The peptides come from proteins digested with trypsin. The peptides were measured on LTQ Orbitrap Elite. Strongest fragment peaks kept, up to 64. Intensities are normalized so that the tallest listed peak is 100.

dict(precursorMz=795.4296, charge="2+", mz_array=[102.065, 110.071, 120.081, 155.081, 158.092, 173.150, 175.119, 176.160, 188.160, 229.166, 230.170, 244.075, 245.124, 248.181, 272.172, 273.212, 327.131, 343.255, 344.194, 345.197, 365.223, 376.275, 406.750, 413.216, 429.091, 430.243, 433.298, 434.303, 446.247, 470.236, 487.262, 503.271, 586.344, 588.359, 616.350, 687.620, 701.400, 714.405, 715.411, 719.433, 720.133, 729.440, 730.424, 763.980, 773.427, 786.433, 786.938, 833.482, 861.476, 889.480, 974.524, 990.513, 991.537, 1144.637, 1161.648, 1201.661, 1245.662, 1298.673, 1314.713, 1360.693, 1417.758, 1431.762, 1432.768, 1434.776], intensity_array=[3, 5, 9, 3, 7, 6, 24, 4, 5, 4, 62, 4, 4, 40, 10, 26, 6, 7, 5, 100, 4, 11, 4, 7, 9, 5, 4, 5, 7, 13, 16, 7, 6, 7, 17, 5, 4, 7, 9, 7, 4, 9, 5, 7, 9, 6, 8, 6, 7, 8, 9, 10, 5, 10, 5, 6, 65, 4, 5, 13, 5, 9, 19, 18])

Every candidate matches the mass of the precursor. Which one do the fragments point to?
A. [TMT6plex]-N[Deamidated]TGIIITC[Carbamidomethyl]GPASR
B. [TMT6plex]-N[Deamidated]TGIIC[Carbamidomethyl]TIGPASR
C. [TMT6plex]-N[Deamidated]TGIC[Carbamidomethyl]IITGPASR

Answer B: [TMT6plex]-N[Deamidated]TGIIC[Carbamidomethyl]TIGPASR.

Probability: 99%
Fragment ions:
- 175.119: y1
- 430.243: y4
- 487.262: y5
- 701.400: y7
- 974.524: y9
- 1144.637: y11
- 1245.662: y12
- 345.197: b1
- 446.247: b2
- 503.271: b3
- 616.350: b4
- 729.440: b5
- 889.480: b6
- 990.513: b7
- 158.092: y1-NH3
- 245.124: y2-NH3
- 413.216: y4-NH3
- 470.236: y5-NH3
- 588.359: a4
- 861.476: a6
- 786.433: prec-H2O^2+
- 155.081: internal GP
- 230.170: intact tag
- 786.938: prec-H2O^2+ 13C